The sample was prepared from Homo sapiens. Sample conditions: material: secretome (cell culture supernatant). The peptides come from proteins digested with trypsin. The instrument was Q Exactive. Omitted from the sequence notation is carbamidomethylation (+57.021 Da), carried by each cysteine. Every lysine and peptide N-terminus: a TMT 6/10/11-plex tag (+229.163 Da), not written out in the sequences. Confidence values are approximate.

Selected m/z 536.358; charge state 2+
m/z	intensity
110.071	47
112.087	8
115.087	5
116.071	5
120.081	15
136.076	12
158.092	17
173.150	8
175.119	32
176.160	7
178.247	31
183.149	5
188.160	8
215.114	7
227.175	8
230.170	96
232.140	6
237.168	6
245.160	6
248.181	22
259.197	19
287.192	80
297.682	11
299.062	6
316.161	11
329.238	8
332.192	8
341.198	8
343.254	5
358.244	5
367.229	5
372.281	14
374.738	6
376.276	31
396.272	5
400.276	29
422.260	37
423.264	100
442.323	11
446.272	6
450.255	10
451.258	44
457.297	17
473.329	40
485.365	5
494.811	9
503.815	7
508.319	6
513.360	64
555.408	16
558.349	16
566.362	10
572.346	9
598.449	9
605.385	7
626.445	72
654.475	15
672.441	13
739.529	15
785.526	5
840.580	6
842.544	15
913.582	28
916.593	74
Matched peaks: 230.170 [cleaved tag]; 287.192 [b1]; 626.445 [b4]; 513.360 [b3]; 175.119 [y1]; 400.276 [b2]; 259.197 [a1]; 158.092 [y1-NH3]; 739.529 [b5]; 372.281 [a2]; 672.441 [y6]; 316.161 [y3-NH3]; 598.449 [a4]; 112.087 [Imm-R-NH3]; 215.114 [y2-NH3]; 840.580 [b6]; 446.272 [y4]; 232.140 [y2]; 485.365 [a3]; 785.526 [y7]
Likeliest peptide: GILLITGR
Reliability: 99%
Also possible: none
Explained intensity: 41%; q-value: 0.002; Source protein: Glycogen debranching enzyme (AGL, P35573); Position in protein: 1109-1116; Taxon: Homo sapiens; Neutral mass: 1070.701 Da